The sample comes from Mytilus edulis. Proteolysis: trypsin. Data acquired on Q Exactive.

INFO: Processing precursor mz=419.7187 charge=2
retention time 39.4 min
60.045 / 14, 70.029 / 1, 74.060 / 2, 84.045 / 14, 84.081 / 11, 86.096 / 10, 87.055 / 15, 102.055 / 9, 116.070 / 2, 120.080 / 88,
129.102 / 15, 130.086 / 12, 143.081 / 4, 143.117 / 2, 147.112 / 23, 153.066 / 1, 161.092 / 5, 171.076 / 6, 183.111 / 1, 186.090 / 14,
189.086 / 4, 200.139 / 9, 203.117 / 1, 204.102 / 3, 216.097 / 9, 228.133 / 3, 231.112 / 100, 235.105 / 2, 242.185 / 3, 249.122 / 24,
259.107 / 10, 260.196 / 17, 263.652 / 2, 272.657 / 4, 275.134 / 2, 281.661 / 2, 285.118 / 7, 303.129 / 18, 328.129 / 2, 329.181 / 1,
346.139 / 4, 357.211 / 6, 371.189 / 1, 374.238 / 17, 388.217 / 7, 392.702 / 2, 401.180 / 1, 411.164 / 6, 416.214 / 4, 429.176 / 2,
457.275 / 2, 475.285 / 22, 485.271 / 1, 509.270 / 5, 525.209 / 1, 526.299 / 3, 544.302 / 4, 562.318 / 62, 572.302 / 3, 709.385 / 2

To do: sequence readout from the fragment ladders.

The precursor ion at m/z 419.7187 carries charge 2+, so its neutral mass is 837.423 Da.

The y-ion series, read from the C-terminus, with a start of 19.018 (water plus a proton):
y1 147.112: +128.094 = K
y2 260.196: +113.084 = L/I
y3 374.238: +114.042 = N
y4 475.285: +101.047 = T
y5 562.318: +87.033 = S
y6 709.385: +147.067 = F
What remains between the final y ion and the whole peptide (MH+)? 129.05 = E

Record: peptide EFSTNIK, matched; mass 837.423 Da, calculated. Caveat: nothing in these steps tells L from I.

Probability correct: 99%
Assigned peaks: 147.112 y1; 260.196 y2; 374.238 y3; 475.285 y4; 562.318 y5; 281.661 y5++; 709.385 y6; 129.102 y1-H2O; 130.086 y1-NH3; 242.185 y2-H2O; 357.211 y3-NH3; 457.275 y4-H2O; 544.302 y5-H2O; 272.657 y5-H2O++; 259.107 b2-H2O; 346.139 b3-H2O; 102.055 a1; 249.122 a2; 161.092 int ST-CO; 171.076 int ST-H2O; 189.086 int ST; 200.139 int NI-CO; 216.097 int TN; 228.133 int NI; 235.105 int FS; 285.118 int STN-H2O; 303.129 int STN; 329.181 int TNI; 416.214 int STNI; 60.045 imm(S); 74.060 imm(T); 84.045 imm(E-H2O); 84.081 imm(K-NH3); 86.096 imm(L/I); 87.055 imm(N); 120.080 imm(F)